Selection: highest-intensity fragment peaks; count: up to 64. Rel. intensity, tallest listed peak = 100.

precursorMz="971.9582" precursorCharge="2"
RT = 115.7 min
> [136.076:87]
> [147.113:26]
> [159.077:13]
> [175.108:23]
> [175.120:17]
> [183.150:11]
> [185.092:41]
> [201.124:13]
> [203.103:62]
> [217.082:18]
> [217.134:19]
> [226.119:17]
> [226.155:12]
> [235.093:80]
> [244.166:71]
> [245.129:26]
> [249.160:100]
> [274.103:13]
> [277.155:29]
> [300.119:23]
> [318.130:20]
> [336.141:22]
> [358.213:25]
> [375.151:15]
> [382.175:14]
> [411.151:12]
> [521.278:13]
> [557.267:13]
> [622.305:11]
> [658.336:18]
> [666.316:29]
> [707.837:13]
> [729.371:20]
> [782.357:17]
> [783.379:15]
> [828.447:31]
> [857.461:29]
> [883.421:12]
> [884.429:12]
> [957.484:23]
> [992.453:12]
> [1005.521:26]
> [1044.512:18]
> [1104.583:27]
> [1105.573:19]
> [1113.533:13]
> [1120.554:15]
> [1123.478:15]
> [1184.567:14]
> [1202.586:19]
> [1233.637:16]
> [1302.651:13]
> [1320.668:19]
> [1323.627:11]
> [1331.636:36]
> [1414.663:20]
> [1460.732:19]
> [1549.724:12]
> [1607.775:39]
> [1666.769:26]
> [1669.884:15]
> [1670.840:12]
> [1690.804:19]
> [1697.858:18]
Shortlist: {"LYPFIYHAVESSAETTD": "near certain"}
Formula: C89H127N19O30; Explained intensity: 43%; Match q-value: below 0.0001; Observed mass: 1941.902 Da
Peak labels: 136.076 is immonium Y | 217.082 is y2-H2O | 235.093 is y2 | 249.160 is a2 | 277.155 is b2 | 318.130 is y3-H2O | 336.141 is y3 | 358.213 is PFI internal | 375.151 is ESSA internal | 521.278 is b4 | 658.336 is PFIYH internal | 729.371 is PFIYHA internal | 1005.521 is b8 | 1104.583 is b9 | 1233.637 is b10 | 1302.651 is b11-H2O | 1320.668 is b11 | 1460.732 is b13-H2O | 1607.775 is b14 | 1666.769 is y15 | 1690.804 is b15-H2O

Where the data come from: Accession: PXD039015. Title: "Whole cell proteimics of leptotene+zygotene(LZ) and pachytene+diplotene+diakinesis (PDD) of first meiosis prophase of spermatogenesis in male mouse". Taxon: Mus musculus. Proteolysis: trypsin. Precursors were fragmented using HCD; instrument: Q Exactive Plus.